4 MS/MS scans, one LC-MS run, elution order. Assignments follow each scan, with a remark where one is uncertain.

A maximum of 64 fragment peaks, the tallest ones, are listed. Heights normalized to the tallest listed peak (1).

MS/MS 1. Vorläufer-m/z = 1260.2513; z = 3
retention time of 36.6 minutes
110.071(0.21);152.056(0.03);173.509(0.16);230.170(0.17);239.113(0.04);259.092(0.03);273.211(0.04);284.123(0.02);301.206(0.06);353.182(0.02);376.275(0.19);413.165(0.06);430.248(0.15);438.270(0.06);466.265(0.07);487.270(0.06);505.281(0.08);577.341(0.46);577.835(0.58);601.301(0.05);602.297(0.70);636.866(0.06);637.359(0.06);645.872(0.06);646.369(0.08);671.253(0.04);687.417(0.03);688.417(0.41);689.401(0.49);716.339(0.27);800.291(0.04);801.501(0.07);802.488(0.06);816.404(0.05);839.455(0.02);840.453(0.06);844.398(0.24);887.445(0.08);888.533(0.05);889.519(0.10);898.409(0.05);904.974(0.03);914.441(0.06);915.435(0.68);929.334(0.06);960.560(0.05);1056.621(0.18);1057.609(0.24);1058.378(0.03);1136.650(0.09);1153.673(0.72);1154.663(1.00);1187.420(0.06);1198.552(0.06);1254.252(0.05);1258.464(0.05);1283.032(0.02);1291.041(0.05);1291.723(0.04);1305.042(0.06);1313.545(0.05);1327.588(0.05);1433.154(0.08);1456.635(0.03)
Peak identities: y1 (376.275) | y4 (688.417) | y5 (801.501) | y6 (888.533) | y8 (1056.621) | y9 (1153.673) | y9(2+) (577.341) | y10(2+) (645.872) | y14(2+) (839.455) | b1 (301.206) | b2 (430.248) | b3 (487.270) | b4 (602.297) | b5 (716.339) | b6 (844.398) | b7 (915.435) | b10 (1198.552) | b11 (1327.588) | b12 (1456.635) | b22(2+) (1313.545) | y9-NH3 (1136.650) | y10-H2O(2+) (636.866) | y10-NH3(2+) (637.359) | b7-NH3 (898.409) | b22-NH3(2+) (1305.042) | a1 (273.211) | a6 (816.404) | a7 (887.445) | precursor-H2O(3+) (1254.252) | int(TH) (239.113) | int(EE) (259.092) | int(PGE) (284.123) | int(PPAS) (353.182) | int(PGEE) (413.165) | int(PPASL) (466.265) | int(PGEEEE) (671.253) | H immonium (110.071) | cleaved tag (230.170) | y10(2+) iso1 (646.369)
Best hit: (tmt)-AEGN(deam)NQAPGEEEEEEEEATNTHPPASLPSQK(tmt) 0.98

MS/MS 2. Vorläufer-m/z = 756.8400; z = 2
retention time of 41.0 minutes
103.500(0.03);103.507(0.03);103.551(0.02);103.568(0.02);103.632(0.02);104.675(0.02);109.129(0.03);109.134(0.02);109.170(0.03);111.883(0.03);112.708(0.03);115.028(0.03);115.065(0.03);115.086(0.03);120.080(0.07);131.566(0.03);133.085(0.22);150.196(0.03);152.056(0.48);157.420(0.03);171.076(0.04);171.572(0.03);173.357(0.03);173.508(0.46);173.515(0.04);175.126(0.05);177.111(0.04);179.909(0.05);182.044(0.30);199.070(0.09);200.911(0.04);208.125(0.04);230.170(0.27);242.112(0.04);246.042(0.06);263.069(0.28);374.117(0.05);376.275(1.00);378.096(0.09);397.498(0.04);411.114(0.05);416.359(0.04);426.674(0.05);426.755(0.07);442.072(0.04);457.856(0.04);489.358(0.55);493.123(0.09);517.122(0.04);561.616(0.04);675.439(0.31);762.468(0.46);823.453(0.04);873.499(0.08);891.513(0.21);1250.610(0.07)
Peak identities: y1 (376.275) | y2 (489.358) | y3 (675.439) | y4 (762.468) | y5 (891.513) | y8 (1250.610) | b2 (263.069) | b3 (378.096) | b4 (493.123) | y5-H2O (873.499) | b2-CH4SO (199.070) | int(DEE) (374.117) | cleaved tag (230.170)
Best hit: DM(ox)DDEESWIK(tmt) 0.99

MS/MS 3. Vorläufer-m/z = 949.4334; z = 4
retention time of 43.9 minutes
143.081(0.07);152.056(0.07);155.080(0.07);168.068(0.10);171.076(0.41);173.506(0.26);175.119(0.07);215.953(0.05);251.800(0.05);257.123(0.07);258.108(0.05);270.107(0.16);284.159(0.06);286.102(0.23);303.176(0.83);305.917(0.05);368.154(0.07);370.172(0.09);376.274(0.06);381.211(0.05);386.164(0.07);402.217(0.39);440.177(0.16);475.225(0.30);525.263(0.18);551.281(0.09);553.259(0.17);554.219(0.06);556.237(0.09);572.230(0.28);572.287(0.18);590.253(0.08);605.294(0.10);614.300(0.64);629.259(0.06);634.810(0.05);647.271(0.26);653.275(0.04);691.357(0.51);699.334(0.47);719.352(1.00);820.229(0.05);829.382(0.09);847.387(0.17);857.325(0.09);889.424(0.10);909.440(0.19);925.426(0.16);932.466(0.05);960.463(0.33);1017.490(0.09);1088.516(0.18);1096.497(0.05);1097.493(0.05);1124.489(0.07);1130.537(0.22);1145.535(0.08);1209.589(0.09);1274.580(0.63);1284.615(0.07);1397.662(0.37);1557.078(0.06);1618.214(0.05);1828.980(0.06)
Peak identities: y1 (175.119) | y2 (303.176) | y4 (475.225) | y5 (590.253) | y6 (647.271) | y8 (847.387) | y10 (1017.490) | y11 (1130.537) | y12(2+) (614.300) | y13 (1284.615) | y14 (1397.662) | y14(2+) (699.334) | b2 (402.217) | b4 (572.287) | b5 (719.352) | b7 (889.424) | b8 (960.463) | b9 (1088.516) | b10 (1145.535) | b11 (1274.580) | y6-H2O (629.259) | y8-H2O (829.382) | y12-H2O (1209.589) | y12-H2O(2+) (605.294) | a5 (691.357) | a8 (932.466) | int(P(ox)G-CO) (143.081) | int(PG) (155.080) | int(P(ox)G) (171.076) | int(GAQ) (257.123) | int(P(ox)GS) (258.108) | int(PGD) (270.107) | int(P(ox)GL) (284.159) | int(DP(ox)G) (286.102) | int(P(ox)GAQ) (370.172) | int(LP(ox)GP) (381.211) | int(AQGE) (386.164) | int(PGDP(ox)G) (440.177) | int(P(ox)GLP(ox)GP) (551.281) | int(PGDP(ox)GL) (553.259) | int(P(ox)GAQGE) (556.237) | int(P(ox)GSQGE) (572.230)
Best hit: (tmt)-GDP(ox)GFP(ox)GAQGEP(ox)GSQGEPGDP(ox)GLP(ox)GPP(ox)GLSIGDGDQR 0.25; (tmt)-GDP(ox)GFP(ox)GAQGEPGSQGEP(ox)GDP(ox)GLP(ox)GPP(ox)GLSIGDGDQR 0.25; (tmt)-GDP(ox)GFP(ox)GAQGEP(ox)GSQGEP(ox)GDPGLP(ox)GPP(ox)GLSIGDGDQR 0.25; something unlisted 0.25
The site of the modification is ambiguous.

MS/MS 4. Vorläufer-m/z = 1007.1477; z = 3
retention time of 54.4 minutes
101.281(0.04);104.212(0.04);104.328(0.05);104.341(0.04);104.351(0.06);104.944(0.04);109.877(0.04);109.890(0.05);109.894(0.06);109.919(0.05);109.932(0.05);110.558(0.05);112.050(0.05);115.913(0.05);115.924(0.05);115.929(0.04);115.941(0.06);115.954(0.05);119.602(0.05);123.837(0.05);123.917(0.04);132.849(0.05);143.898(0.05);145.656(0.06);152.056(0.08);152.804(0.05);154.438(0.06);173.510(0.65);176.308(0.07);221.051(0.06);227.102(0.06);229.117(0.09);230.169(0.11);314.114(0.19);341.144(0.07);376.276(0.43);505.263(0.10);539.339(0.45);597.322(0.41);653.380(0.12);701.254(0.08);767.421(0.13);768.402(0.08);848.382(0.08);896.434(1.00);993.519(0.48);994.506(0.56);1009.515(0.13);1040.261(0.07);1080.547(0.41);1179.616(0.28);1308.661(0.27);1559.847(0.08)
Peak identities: y1 (376.276) | y2 (539.339) | y3 (653.380) | y4 (767.421) | y6 (993.519) | b3 (597.322) | b6 (896.434) | b7 (1009.515) | int(PE) (227.102) | int(DI) (229.117) | int(PEN) (341.144) | cleaved tag (230.169)
Best hit: (tmt)-GFYPSDISVEWESN(deam)GQPENNYK(tmt) 0.80; (tmt)-GFYPSDISVEWESNGQ(deam)PENNYK(tmt) 0.05; something unlisted 0.15
The site of the modification is ambiguous.

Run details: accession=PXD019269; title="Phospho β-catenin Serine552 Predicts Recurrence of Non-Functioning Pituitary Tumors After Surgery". Sample: Homo sapiens. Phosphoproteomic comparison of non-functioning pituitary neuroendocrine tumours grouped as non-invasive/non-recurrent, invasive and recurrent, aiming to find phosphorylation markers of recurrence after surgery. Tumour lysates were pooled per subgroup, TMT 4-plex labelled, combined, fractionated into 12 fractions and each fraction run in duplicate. Sample details: material: pituitary tumour tissue; clinical group: non-functioning pituitary tumour; extract: TiO2 phosphopeptide enrichment; tmt channels: non-invasive/non-recurrent (126), invasive (127, 129), recurrent (130); fraction: bRPLC fraction 4. Enzyme used for proteolysis: trypsin. Spectra were recorded on LTQ Orbitrap using HCD fragmentation.